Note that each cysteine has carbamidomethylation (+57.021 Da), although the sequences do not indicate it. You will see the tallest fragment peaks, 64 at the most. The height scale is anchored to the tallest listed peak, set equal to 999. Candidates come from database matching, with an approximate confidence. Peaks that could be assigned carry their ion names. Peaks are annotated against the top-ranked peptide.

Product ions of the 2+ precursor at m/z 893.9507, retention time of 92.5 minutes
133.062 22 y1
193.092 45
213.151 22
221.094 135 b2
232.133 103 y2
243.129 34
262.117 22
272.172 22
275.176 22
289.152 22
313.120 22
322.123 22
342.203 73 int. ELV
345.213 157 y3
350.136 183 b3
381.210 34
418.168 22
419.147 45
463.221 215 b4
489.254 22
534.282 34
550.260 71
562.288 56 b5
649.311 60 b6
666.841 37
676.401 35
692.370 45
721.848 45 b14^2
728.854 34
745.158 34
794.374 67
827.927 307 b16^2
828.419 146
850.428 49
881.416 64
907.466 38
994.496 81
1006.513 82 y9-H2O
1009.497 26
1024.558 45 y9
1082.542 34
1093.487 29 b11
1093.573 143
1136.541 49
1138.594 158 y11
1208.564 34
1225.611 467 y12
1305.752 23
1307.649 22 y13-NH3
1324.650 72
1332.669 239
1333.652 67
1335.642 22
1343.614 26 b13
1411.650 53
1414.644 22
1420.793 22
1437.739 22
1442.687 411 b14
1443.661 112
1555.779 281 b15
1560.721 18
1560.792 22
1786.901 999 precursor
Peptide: GYELVSGGTDNHLVLVN - 99%
Monoisotopic mass: 1785.8897 Da
Error: -1.6 ppm
Cleavages seen: 11 of 16
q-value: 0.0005
Measured neutral mass: 1785.887 Da
Peptide ends: one end was not made by the enzyme
Stretches of unproven order: G1-Y2, T9-N11, H12-L13

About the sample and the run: Organism: Arabidopsis thaliana. The proteins underwent trypsin digestion. Analysis was carried out on TripleTOF 5600.